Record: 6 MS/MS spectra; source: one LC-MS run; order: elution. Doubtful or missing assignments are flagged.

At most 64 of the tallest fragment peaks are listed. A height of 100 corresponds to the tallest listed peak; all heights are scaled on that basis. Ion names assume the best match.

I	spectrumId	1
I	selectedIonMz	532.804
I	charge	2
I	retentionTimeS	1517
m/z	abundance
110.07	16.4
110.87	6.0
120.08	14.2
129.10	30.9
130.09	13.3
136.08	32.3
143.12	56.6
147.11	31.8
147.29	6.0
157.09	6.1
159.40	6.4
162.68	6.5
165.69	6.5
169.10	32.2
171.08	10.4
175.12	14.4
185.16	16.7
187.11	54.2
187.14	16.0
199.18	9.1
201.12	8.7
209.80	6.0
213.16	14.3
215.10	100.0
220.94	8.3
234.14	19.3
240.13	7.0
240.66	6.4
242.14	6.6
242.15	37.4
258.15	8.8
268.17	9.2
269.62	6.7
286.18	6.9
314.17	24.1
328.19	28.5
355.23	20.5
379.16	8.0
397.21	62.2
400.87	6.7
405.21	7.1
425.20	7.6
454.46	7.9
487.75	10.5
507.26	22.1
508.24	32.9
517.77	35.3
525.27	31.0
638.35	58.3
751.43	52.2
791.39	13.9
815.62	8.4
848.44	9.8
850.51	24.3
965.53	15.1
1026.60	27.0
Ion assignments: {"y1": 147.11, "y2": 234.14, "y3": 397.21, "y4": 525.27, "y5": 638.35, "y6": 751.43, "y7": 850.51, "y8": 965.53, "b2": 215.10, "b3": 314.17, "y1-H2O": 129.10, "y1-NH3": 130.09, "y4-H2O": 507.26, "y4-NH3": 508.24, "a2": 187.11, "a3": 286.18, "int. VL-CO": 185.16, "int. VL": 213.16, "int. IQ": 242.15, "int. DVL": 328.19, "int. LIQ": 355.23, "int. QYS": 379.16, "int. IQY": 405.21, "imm Y": 136.08}
Best hit: VDVLIQYSK
ID confidence: almost certain, 99%
Calculated mass: 1063.5914 Da; Order taken from the database: none

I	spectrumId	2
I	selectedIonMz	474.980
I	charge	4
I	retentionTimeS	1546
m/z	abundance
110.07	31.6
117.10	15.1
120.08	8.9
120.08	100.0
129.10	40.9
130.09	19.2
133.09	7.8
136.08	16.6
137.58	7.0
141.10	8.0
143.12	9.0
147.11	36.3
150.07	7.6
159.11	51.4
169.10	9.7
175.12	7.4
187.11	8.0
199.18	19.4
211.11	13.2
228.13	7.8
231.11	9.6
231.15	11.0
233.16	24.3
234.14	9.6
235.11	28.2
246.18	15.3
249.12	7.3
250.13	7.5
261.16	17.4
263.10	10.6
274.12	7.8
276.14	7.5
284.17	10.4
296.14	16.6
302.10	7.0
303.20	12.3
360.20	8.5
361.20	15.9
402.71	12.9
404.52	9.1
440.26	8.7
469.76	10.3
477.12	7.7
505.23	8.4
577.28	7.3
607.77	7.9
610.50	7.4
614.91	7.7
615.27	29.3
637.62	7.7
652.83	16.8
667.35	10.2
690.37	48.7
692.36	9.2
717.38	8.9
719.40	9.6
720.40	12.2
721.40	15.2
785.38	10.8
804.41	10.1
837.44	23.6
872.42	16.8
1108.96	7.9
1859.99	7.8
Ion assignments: {"y1": 147.11, "y2": 284.17, "y5": 615.27, "y7": 785.38, "y8": 872.42, "b6": 692.36, "y1-H2O": 129.10, "y1-NH3": 130.09, "int. DAD": 302.10, "imm H": 110.07, "imm F": 120.08}
Best hit: KIFTSDADFSGITDDHK
ID confidence: highly likely, 90%
Calculated mass: 1895.8901 Da; Order taken from the database: K1-D6, A7-F9, G11-I12, T13-D15

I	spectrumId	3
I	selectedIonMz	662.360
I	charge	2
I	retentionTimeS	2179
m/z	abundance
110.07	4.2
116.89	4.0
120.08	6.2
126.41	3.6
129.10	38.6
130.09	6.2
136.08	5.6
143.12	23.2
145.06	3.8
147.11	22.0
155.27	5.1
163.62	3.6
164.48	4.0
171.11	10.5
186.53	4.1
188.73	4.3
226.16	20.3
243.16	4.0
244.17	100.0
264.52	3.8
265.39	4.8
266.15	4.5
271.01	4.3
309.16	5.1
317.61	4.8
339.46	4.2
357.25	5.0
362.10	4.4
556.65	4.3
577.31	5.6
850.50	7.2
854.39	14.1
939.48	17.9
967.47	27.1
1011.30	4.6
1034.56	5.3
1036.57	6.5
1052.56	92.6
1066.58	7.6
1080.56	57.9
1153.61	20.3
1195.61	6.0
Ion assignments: {"y1": 147.11, "y2": 244.17, "y3": 357.25, "y10": 1066.58, "y11": 1153.61, "y11^2+": 577.31, "b2": 171.11, "b9": 854.39, "b10": 967.47, "b11": 1080.56, "y1-H2O": 129.10, "y1-NH3": 130.09, "y2-H2O": 226.16, "a2": 143.12, "a10": 939.48, "a11": 1052.56}
Best hit: GLSSEAVTSLLPK plus a sodium ion in place of a proton (+21.982 Da), site not determined
ID confidence: highly likely, 90%

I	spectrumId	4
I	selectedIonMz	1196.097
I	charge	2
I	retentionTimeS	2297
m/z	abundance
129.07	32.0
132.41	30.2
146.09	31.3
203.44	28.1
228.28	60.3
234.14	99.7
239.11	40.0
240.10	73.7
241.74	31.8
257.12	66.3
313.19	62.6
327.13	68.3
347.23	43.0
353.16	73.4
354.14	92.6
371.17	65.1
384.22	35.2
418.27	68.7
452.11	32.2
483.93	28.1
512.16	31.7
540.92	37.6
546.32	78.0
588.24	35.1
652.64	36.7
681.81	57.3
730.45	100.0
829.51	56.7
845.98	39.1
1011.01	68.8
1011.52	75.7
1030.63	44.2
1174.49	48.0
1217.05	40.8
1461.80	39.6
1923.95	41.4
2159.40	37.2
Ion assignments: {"y2": 234.14, "y3": 347.23, "y4": 418.27, "y5": 546.32, "y7": 730.45, "y8": 829.51, "y19": 1923.95, "y20^2+": 1011.01, "b2": 257.12, "b3": 371.17, "b2-H2O": 239.11, "b2-NH3": 240.10, "b3-H2O": 353.16, "b3-NH3": 354.14, "int. ALQ": 313.19, "int. NPN(+0.98)": 327.13, "int. ALQA": 384.22}
Best hit: QQNPN(+0.98)GGFSSTQDTVVALQALSK
ID confidence: more likely than not, 80%
Could also be: QQNPNGGFSSTQ(+0.98)DTVVALQALSK - less likely, 10%

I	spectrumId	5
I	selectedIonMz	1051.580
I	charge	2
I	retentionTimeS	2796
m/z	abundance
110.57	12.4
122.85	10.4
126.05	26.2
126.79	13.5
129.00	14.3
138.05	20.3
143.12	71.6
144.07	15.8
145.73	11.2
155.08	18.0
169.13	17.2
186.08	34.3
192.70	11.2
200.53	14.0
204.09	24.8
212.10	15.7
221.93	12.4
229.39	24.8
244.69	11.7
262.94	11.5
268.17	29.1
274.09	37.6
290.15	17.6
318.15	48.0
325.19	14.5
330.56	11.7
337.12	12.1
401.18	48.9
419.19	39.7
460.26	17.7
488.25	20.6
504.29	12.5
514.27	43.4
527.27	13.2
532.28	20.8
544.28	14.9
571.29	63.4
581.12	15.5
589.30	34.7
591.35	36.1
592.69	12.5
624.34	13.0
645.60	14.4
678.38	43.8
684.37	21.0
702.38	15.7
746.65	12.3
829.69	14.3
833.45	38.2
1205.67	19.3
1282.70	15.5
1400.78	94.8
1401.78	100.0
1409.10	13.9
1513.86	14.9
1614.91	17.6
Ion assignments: {"y5": 591.35, "y6": 678.38, "y13": 1400.78, "y14": 1513.86, "y15": 1614.91, "b2": 268.17, "b3": 325.19, "b4": 488.25, "b5": 589.30, "b6": 702.38, "b5-H2O": 571.29, "b6-H2O": 684.37, "a1": 143.12, "a4": 460.26, "int. PGY": 318.15, "int. PGYT": 419.19, "int. PGYTI": 532.28, "int. PVANIE": 624.34, "y13 isotope": 1401.78}
Best hit: (+57.02)-IPGYTIPVANIEVSPFTVK
ID confidence: less likely, 35%

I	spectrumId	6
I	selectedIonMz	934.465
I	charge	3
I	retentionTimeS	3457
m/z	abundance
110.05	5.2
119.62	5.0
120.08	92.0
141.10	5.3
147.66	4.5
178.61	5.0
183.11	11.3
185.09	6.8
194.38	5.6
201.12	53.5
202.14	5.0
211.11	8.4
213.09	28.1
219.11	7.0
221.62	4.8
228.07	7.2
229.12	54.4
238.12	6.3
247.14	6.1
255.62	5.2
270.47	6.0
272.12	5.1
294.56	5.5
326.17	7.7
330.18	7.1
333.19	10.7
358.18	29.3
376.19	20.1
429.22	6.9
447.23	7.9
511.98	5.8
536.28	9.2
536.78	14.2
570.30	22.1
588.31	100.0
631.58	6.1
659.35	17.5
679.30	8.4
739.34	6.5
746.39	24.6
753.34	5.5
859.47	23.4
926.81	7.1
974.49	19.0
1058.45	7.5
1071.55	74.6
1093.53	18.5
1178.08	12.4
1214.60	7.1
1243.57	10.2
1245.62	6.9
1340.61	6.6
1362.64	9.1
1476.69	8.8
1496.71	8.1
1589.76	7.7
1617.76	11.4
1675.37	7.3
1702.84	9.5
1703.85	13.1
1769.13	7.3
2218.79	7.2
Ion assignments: {"y2": 333.19, "y5": 588.31, "y6": 659.35, "y6^2+": 330.18, "y7": 746.39, "y8": 859.47, "y9": 974.49, "y10": 1071.55, "y10^2+": 536.28, "y21^2+": 1178.08, "b2": 229.12, "b3": 376.19, "b4": 447.23, "b11": 1243.57, "b14": 1617.76, "y5-H2O": 570.30, "b2-H2O": 211.11, "b3-H2O": 358.18, "b4-H2O": 429.22, "a2": 201.12, "a14": 1589.76, "int. PS": 185.09, "int. PD": 213.09, "int. FA": 219.11, "int. VF": 247.14, "int. PSS": 272.12, "int. IPD": 326.17, "imm F": 120.08}
Best hit: EVFAPSSIFQDNFLIPDISAPGTWK, carrying a sodium ion in place of a proton (+21.982 Da) at an undetermined site
ID confidence: highly likely, 90%

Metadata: Protease: trypsin. Tandem mass spectra were obtained on Q Exactive.